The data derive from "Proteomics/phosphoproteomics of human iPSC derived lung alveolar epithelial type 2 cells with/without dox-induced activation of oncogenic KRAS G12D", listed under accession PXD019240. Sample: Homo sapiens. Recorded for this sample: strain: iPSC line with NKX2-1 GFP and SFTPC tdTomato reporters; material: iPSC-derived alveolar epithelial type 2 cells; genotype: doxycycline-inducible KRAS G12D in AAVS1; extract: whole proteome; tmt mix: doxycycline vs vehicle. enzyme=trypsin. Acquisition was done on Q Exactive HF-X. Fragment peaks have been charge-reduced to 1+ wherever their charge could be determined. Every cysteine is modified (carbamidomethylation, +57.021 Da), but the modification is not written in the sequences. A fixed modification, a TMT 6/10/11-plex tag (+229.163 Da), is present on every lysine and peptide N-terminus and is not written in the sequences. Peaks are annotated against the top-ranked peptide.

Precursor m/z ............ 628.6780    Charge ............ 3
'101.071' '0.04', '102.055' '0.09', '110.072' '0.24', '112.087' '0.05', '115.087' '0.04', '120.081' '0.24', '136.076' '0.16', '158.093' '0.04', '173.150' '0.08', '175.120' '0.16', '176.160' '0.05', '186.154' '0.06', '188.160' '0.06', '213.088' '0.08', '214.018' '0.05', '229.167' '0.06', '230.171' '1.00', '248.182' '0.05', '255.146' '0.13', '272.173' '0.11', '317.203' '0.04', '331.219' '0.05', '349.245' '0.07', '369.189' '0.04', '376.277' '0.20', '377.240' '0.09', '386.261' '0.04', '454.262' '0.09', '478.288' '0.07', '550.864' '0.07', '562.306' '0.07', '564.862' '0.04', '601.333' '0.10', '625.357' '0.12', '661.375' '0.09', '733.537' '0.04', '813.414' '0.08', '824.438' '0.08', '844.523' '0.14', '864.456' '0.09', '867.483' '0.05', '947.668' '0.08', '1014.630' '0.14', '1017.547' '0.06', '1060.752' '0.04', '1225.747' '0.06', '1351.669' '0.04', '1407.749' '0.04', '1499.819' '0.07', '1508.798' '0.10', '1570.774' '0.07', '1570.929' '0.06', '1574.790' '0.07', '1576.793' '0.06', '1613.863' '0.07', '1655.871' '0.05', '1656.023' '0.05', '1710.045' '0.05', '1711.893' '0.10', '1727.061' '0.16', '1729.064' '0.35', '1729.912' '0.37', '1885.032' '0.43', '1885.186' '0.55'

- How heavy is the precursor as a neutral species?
  Mass (neutral) 1883.012 Da, computed as (m/z − 1.00728) × 3.

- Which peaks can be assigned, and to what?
  175.120,y1 +R
272.173,y2 +P
1017.547,y6
377.240,b1 +F
478.288,b2 +T
625.357,b3 +F
867.483,b5 +IE
158.093,y1-17
255.146,y2-17
369.189,y3-17
349.245,a1
102.055,Imm-E
112.087,Imm-R-17
120.081,Imm-F
230.171,cleaved tag

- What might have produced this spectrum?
  FTFIEKCNNPR (99%)

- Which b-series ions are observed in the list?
  b1, b2, b3 and b5.

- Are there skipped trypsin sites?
  It contains 1, located after K6.

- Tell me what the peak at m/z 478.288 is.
  That's b2 at m/z 478.288, in other words the first 2 residues (FT), charge 1+.